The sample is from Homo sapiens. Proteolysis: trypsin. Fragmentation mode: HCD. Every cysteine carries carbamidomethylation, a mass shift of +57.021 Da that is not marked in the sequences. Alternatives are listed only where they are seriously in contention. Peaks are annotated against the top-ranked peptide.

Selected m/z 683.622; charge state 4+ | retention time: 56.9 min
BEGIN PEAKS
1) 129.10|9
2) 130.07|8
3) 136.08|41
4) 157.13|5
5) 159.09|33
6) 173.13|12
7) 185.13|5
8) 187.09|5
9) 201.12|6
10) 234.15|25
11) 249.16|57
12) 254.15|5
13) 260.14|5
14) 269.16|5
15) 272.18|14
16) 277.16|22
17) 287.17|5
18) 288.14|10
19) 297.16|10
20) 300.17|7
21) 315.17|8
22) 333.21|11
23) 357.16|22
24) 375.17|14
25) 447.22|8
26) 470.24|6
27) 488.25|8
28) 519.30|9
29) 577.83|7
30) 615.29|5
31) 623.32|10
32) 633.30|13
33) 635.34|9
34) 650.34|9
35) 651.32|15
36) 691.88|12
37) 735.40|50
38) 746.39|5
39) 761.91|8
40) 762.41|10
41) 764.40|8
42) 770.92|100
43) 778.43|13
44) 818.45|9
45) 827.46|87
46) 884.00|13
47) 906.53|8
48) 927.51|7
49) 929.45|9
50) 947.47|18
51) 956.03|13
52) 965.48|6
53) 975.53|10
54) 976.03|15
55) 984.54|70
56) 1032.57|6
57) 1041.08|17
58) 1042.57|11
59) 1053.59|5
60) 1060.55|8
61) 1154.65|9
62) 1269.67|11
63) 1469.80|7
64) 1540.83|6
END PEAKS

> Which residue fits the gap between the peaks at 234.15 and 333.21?
Between the peaks lies a gap of 99.06, matching valine (V), for which the residue mass is 99.07.

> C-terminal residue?
Lysine [K].

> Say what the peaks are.
234.15 (y2 +SK); 333.21 (y3 +V); 519.30 (y4 +W); 650.34 (y5 +M); 778.43 (y6 +K); 906.53 (y7 +K); 1053.59 (y8 +F); 1154.65 (y9 +T); 577.83 (y9²⁺); 1269.67 (y10 +D); 635.34 (y10²⁺); 691.88 (y11²⁺ +L); 1469.80 (y12 +S); 735.40 (y12²⁺); 1540.83 (y13 +A); 770.92 (y13²⁺); 827.46 (y14²⁺ +L); 884.00 (y15²⁺ +I); 927.51 (y16²⁺ +S); 956.03 (y17²⁺ +G); 984.54 (y18²⁺ +G); 1041.08 (y19²⁺ +I); 277.16 (b2 +LY); 651.32 (b5 +STW); 764.40 (b6 +I); 965.48 (b9 +GGS); 129.10 (y1-H2O); 761.91 (y13-H2O²⁺); 818.45 (y14-H2O²⁺); 975.53 (y18-H2O²⁺); 976.03 (y18-NH3²⁺); 447.22 (b4-H2O); 633.30 (b5-H2O); 746.39 (b6-H2O); 947.47 (b9-H2O); 1060.55 (b10-H2O); 1032.57 (b19-H2O²⁺); 249.16 (a2); 623.32 (a5); 157.13 (int. LA-CO); 173.13 (int. SI-CO); 185.13 (int. LA); 201.12 (int. SI); 260.14 (int. TW-CO); 272.18 (int. WI-CO); 288.14 (int. TW); 300.17 (int. WI); 315.17 (int. IGGS); 357.16 (int. STW-H2O); 375.17 (int. STW); 488.25 (int. STWI); 136.08 (imm(Y)); 159.09 (imm(W)); 762.41 (y13-H2O²⁺ 13C)

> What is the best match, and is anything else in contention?
LYSTWIGGSILASLDTFKKMWVSK (confidence 0.99)

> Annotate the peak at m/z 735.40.
Identity of m/z 735.40: y12²⁺ - the last 12 residues (SLDTFKKMWVSK), charge 2+.

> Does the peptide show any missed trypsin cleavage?
Total missed: 2 (after K18 and K19).

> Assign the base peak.
m/z 770.92 corresponds to y13²⁺, i.e. the last 13 residues (ASLDTFKKMWVSK), charge 2+.

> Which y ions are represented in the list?
y2, y3, y4, y5, y6, y7, y8, y9, y10, y11, y12, y13, y14, y15, y16, y17, y18 and y19.